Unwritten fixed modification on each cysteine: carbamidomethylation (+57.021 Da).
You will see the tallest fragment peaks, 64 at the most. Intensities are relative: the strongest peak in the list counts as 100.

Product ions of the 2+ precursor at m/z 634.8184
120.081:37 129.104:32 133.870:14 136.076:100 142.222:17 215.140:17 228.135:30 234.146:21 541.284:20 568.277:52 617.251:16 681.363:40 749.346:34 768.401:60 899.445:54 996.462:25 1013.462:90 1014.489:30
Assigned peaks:
| m/z | ion |
|---|---|
| 234.146 | y2 +SK |
| 568.277 | y6 |
| 681.363 | y7 +L |
| 768.401 | y8 +S |
| 899.445 | y9 +M |
| 1013.462 | y10 +N |
| 129.104 | y1-H2O |
| 996.462 | y10-NH3 |
| 228.135 | int(IN) |
| 136.076 | imm. Y |
Top hit: AAINMSLGGGYSK - firm, 99%
PTMs: none | Formula: C54H89N15O18S | Share of listed intensity explained: 73% | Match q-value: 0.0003 | From protein: Alkaline protease 1 (alp1, P12547) | Location: 250-262 | Protein's organism: Aspergillus oryzae

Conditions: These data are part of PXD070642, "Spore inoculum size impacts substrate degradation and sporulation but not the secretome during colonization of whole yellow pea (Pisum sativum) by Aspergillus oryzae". The study's record names Lathyrus oleraceus and Aspergillus oryzae RIB40. Experimental condition: material: aqueous extract of colonized pea; time: 7 days; medium: whole yellow pea (solid-state fermentation). Digestion was done with trypsin. Acquired on Orbitrap Exploris 480.